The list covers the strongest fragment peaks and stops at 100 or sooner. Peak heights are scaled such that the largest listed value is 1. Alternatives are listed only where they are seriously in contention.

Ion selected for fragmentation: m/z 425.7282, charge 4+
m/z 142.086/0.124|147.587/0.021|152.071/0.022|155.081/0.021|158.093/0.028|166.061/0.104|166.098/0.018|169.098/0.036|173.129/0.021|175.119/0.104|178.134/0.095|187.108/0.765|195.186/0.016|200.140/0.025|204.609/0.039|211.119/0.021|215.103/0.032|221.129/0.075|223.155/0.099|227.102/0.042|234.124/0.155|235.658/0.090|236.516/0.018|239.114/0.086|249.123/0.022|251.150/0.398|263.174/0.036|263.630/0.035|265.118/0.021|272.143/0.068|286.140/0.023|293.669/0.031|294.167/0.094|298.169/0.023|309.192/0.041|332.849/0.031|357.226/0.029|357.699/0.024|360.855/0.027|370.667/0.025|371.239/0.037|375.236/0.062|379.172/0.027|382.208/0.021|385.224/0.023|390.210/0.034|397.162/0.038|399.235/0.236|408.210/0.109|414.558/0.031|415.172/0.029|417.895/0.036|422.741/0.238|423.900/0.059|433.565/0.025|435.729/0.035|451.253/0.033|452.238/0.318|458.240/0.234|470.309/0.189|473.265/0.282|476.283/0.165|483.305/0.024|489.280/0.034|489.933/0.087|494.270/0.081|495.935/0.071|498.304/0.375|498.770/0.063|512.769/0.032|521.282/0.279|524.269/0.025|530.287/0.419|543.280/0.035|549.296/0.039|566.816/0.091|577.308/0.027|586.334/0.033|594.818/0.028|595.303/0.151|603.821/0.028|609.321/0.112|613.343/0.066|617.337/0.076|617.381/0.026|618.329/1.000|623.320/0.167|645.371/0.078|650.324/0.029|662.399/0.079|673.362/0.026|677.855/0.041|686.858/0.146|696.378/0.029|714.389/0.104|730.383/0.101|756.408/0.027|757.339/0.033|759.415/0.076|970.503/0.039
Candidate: DVLHTFTRGSPGRSIG
Probability correct: 99%
Modified residues: none
Formula: C73H118N24O23
Theoretical neutral mass: 1698.8802 Da
Mass error: +2.1 ppm
Share of listed intensity explained: 29%
Bonds covered: 8 of 15
From protein: Lipoprotein lipase (Lpl, P11152)
Location: 207-222
Species: Mus musculus
Observed mass: 1698.884 Da
Fragment ions: 489.280 -> y5; 586.334 -> y6; 293.669 -> y6 2+; 673.362 -> y7; 730.383 -> y8; 494.270 -> y10 2+; 618.329 -> y12 2+; 686.858 -> y13 2+; 458.240 -> y13 3+; 495.935 -> y14 3+; 215.103 -> b2; 970.503 -> b8; 609.321 -> y12-H2O 2+; 677.855 -> y13-H2O 2+; 187.108 -> a2; 357.226 -> internal RSI

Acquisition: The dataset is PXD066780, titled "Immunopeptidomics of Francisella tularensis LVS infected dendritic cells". The peptides went into the measurement without being digested by a protease. Data acquired on Q Exactive.